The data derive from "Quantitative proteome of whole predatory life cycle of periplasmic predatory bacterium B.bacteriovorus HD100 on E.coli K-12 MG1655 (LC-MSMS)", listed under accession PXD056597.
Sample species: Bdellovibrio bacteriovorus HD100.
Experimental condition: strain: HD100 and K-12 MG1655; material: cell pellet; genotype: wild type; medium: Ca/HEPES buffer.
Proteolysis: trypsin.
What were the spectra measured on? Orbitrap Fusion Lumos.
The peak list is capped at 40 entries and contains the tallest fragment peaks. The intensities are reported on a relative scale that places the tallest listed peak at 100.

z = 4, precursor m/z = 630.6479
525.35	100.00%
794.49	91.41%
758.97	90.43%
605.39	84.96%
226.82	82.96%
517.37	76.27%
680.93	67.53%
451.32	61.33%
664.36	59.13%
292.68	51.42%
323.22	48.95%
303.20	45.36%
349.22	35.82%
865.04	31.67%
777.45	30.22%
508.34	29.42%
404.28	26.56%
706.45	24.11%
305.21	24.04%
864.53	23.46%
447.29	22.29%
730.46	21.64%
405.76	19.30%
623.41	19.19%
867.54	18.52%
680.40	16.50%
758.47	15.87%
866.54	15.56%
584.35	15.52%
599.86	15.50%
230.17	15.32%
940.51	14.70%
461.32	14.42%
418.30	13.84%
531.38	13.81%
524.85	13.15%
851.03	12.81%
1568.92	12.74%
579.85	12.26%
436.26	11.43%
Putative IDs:
* (tmtpro)-K(tmtpro)AIQPVDVGAILTPGK(tmtpro) [high]
Modifications: a TMTpro tag on the N-terminus, a TMTpro tag on K1 and a TMTpro tag on K16
Formula: C97[13C]21H202N22[15N]6O30
Calculated monoisotopic mass: 2518.5668 Da
Bonds covered: 12 of 15
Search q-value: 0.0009
Protein match: Putative signal peptide protein containing LysM motif (Bd2473, Q6MKC8)
Protein's organism: Bdellovibrio bacteriovorus
Precursor neutral mass: 2518.562 Da
Explained peaks:
525.35	100.00% <b4++>
794.49	91.41% <b10++>
758.97	90.43% <b9++>
605.39	84.96% <y3>
226.82	82.96% <?>
517.37	76.27% <?>
680.93	67.53% <b7++>
451.32	61.33% <y1>
664.36	59.13% <?>
292.68	51.42% <?>
323.22	48.95% <?>
303.20	45.36% <y3++>
349.22	35.82% <?>
865.04	31.67% <?>
777.45	30.22% <?>
508.34	29.42% <y2>
404.28	26.56% <?>
706.45	24.11% <y4>
305.21	24.04% <whole tag>
864.53	23.46% <?>
447.29	22.29% <?>
730.46	21.64% <b8++>
405.76	19.30% <?>
623.41	19.19% <b6++>
867.54	18.52% <?>
680.40	16.50% <?>
758.47	15.87% <?>
866.54	15.56% <?>
584.35	15.52% <?>
599.86	15.50% <?>
230.17	15.32% <?>
940.51	14.70% <?>
461.32	14.42% <b3++>
418.30	13.84% <?>
531.38	13.81% <?>
524.85	13.15% <?>
851.03	12.81% <b11++>
1568.92	12.74% <?>
579.85	12.26% <?>
436.26	11.43% <?>